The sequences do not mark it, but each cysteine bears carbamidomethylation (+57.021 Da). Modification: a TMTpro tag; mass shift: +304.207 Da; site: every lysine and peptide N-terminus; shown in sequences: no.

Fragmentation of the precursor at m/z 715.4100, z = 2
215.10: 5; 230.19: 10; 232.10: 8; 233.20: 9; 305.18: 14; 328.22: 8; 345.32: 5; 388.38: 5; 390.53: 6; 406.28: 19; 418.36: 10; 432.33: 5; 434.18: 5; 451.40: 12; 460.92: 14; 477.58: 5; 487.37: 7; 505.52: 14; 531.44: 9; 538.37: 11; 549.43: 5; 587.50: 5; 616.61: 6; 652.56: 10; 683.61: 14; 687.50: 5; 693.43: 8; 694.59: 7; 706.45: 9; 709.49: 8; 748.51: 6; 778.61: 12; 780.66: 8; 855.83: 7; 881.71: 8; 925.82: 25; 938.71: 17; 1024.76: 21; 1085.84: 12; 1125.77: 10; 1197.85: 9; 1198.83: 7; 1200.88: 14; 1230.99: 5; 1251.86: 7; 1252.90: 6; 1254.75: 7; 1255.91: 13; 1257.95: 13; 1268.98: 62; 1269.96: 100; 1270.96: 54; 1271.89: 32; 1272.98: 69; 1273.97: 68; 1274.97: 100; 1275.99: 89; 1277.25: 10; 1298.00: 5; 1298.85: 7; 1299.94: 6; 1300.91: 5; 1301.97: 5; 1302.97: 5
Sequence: TVFGATGFLGR
Confidence: very strong
Next best: none
Theoretical neutral mass: 1428.8050 Da
Mass error: +0.3 ppm
Intensity explained: 18%
Taxon: Mus musculus
Observed mass: 1428.805 Da
Order taken from the database: none
Peak labels:
215.10: 5 ?; 230.19: 10 ?; 232.10: 8 ?; 233.20: 9 ?; 305.18: 14 ?; 328.22: 8 ?; 345.32: 5 y3; 388.38: 5 ?; 390.53: 6 ?; 406.28: 19 ?; 418.36: 10 ?; 432.33: 5 ?; 434.18: 5 ?; 451.40: 12 ?; 460.92: 14 ?; 477.58: 5 a2; 487.37: 7 b2-H2O; 505.52: 14 b2; 531.44: 9 y5-H2O; 538.37: 11 ?; 549.43: 5 y5; 587.50: 5 ?; 616.61: 6 ?; 652.56: 10 b3; 683.61: 14 ?; 687.50: 5 ?; 693.43: 8 ?; 694.59: 7 ?; 706.45: 9 precursor-H2O^2; 709.49: 8 b4; 748.51: 6 ?; 778.61: 12 y8; 780.66: 8 b5; 855.83: 7 ?; 881.71: 8 b6; 925.82: 25 y9; 938.71: 17 b7; 1024.76: 21 y10; 1085.84: 12 b8; 1125.77: 10 ?; 1197.85: 9 ?; 1198.83: 7 b9; 1200.88: 14 ?; 1230.99: 5 ?; 1251.86: 7 ?; 1252.90: 6 ?; 1254.75: 7 ?; 1255.91: 13 b10; 1257.95: 13 ?; 1268.98: 62 ?; 1269.96: 100 ?; 1270.96: 54 ?; 1271.89: 32 ?; 1272.98: 69 ?; 1273.97: 68 ?; 1274.97: 100 ?; 1275.99: 89 ?; 1277.25: 10 ?; 1298.00: 5 ?; 1298.85: 7 ?; 1299.94: 6 ?; 1300.91: 5 ?; 1301.97: 5 ?; 1302.97: 5 ?

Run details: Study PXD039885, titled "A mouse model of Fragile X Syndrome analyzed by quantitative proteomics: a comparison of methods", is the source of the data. The sample was obtained from Mus musculus. Experimental condition: material: cerebellum; tmt mix: wild type and Fmr1 knockout. Protein cleavage by trypsin. Acquired on Orbitrap Eclipse with HCD. Expect fragment mass errors of up to 0.5 m/z.